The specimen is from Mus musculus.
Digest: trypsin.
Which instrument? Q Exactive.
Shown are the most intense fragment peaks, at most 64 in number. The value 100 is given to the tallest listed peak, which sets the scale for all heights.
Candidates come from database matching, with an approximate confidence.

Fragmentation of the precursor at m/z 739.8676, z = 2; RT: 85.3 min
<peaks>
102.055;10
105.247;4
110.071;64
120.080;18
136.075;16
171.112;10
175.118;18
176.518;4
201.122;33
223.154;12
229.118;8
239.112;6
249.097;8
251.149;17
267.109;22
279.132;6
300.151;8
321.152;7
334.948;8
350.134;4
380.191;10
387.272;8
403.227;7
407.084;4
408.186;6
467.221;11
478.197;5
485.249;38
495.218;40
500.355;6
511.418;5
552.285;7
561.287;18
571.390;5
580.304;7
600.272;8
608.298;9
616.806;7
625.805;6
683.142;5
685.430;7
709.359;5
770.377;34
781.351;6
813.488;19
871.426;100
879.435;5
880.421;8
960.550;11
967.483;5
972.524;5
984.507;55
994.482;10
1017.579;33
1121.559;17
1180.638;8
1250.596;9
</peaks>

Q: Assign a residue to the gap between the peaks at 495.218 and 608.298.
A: The separation is 113.080, consistent with leucine or isoleucine (L/I) at residue mass 113.084.

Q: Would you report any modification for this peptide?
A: No.

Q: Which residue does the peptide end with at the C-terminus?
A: R = arginine.

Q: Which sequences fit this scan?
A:
1. DIEHLTGLDFYR (0.99)

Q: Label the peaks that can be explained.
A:
y(1) 175.118
y(3) 485.249
y(4) 600.272
y(6) 770.377
y(7) 871.426
y(8) 984.507
y(9) 1121.559
y(9)++ 561.287
y(10) 1250.596
y(10)++ 625.805
b(2) 229.118
b(4) 495.218
b(5) 608.298
b(6) 709.359
b(8) 879.435
b(9) 994.482
y(2)-NH3 321.152
y(8)-NH3 967.483
y(9)-H2O++ 552.285
y(10)-H2O++ 616.806
a(2) 201.122
a(4) 467.221
a(5) 580.304
int. HL-CO 223.154
int. EH-CO 239.112
int. EH-H2O 249.097
int. HL 251.149
int. EH 267.109
int. IEH 380.191
imm. E 102.055
imm. H 110.071
imm. F 120.080
imm. Y 136.075
Apparently also in the isolation window: LGEYGFQNAILVR (2+, m/z 740.40): b(2) 171.112, b(3) 300.151, y(3) 387.272, y(4) 500.355, y(5) 571.390, y(6) 685.430, y(7) 813.488, y(8) 960.550, y(9) 1017.579, y(10) 1180.638